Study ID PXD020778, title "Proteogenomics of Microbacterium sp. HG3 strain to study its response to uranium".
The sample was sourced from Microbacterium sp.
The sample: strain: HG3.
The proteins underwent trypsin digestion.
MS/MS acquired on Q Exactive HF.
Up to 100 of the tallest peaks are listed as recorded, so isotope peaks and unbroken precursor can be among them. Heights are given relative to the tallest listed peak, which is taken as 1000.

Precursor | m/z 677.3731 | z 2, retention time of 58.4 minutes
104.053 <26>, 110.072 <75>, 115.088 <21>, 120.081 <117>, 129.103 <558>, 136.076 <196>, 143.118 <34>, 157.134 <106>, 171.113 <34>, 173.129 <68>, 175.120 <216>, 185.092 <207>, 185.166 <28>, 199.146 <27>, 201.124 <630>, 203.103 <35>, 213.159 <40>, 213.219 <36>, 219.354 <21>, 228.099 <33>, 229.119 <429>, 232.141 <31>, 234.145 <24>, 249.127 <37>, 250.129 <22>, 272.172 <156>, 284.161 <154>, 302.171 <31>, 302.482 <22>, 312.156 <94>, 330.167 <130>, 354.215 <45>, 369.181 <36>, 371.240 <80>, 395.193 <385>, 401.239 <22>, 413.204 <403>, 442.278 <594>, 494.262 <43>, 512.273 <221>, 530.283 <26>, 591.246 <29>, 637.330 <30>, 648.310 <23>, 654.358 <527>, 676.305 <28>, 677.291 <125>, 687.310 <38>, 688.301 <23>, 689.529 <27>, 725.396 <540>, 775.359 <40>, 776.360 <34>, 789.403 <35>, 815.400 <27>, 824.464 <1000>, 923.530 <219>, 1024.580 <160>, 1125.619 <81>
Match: DITTVVAPDAPVR
Match probability: 99%
Other possibilities: none found
Mods: none; Chemical formula: C59H100N16O20; Calculated mass: 1352.7300 Da; Explained intensity: 69%; Cleavages seen: 9 of 12; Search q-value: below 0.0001
Fragment matches: 175.120 (y1), 371.240 (y3), 442.278 (y4), 654.358 (y6), 725.396 (y7), 824.464 (y8), 923.530 (y9), 1024.580 (y10), 1125.619 (y11), 229.119 (b2), 330.167 (b3), 530.283 (b5), 354.215 (y3-NH3), 637.330 (y6-NH3), 312.156 (b3-H2O), 413.204 (b4-H2O), 512.273 (b5-H2O), 201.124 (a2), 302.171 (a3), 143.118 (internal-VA-CO), 171.113 (internal-VA), 185.092 (internal-TT-H2O), 199.146 (internal-VV), 203.103 (internal-TT), 401.239 (internal-TTVV)